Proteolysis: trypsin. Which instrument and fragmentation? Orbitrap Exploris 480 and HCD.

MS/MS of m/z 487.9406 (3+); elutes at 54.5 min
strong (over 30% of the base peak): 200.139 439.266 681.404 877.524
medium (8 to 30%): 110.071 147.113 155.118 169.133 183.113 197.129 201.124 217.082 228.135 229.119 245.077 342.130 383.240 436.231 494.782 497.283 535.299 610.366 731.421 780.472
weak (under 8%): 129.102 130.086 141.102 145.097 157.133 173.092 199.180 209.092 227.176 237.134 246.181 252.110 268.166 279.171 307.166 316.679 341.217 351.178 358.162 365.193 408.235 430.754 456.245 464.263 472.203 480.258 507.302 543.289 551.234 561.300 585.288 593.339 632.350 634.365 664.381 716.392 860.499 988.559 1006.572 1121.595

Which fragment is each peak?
{"200.139": "a2", "681.404": "y6", "439.266": "y8^2", "877.524": "y8", "229.119": "internal ID", "228.135": "b2", "169.133": "internal PV-28", "610.366": "y5", "497.283": "y4", "780.472": "y7", "494.782": "y9-18^2", "383.240": "y3", "245.077": "internal DE", "197.129": "internal PV", "436.231": "internal AINH", "201.124": "internal ID-28", "342.130": "internal DEP", "147.113": "y1", "217.082": "internal DE-28", "110.071": "Imm-H", "358.162": "internal IDE", "632.350": "internal PVAINH", "1121.595": "y10", "129.102": "y1-18", "585.288": "b5", "199.180": "internal LI-28", "664.381": "y6-17", "252.110": "internal NH", "341.217": "b3", "351.178": "internal NHV", "246.181": "y2", "480.258": "y4-17", "130.086": "y1-17", "365.193": "internal INH", "237.134": "internal HV", "268.166": "internal PVA", "1006.572": "y9", "430.754": "y8-17^2", "860.499": "y8-17", "456.245": "b4", "561.300": "y10^2", "464.263": "internal INHV", "988.559": "y9-18", "593.339": "y5-17", "227.176": "internal LI"}

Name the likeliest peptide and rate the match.
NLIDEPVAINHVK
Chance of being right: 99%
Competing matches: none in contention

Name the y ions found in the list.
y1, y2, y3, y4, y5, y6, y7, y8, y9 and y10.

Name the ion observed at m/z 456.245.
m/z 456.245, ion b4, the first 4 residues (NLID), charge 1+.